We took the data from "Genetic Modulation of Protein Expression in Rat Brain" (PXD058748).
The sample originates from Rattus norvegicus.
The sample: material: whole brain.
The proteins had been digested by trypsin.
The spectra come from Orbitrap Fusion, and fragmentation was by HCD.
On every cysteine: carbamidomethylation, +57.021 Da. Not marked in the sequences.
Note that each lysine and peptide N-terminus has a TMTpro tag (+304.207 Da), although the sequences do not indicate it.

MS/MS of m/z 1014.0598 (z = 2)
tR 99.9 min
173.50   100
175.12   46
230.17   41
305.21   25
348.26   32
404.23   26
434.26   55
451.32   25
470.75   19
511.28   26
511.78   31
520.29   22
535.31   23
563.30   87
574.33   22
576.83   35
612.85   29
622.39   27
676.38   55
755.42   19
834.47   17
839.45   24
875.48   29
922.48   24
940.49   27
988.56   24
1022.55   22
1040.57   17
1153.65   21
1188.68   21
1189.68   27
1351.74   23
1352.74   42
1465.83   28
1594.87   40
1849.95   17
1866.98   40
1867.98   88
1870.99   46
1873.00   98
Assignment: EELYTVLAMVAVTQR (0.99)
Modifications: only the fixed ones; Formula: C84[13C]7H152N20[15N]2O27S; Monoisotopic mass: 2026.1094 Da; Error: -2.1 ppm; Explained intensity: 38%; Source protein: Synergin gamma (Synrg, Q9JKC9); Taxon: Rattus norvegicus; Precursor neutral mass: 2026.105 Da; Order taken from the database: A8-V10, A11-V12, T13-Q14
Peaks accounted for: 563.30: b2; 434.26: b1; 676.38: b3; 175.12: y1; 875.48: y8; 1189.68: y11 13C; 940.49: b5; 404.23: y3; 305.21: intact tag; 839.45: b4; 988.56: y9; 922.48: b5-H2O; 535.31: a2; 1351.74: y12; 574.33: y5; 1188.68: y11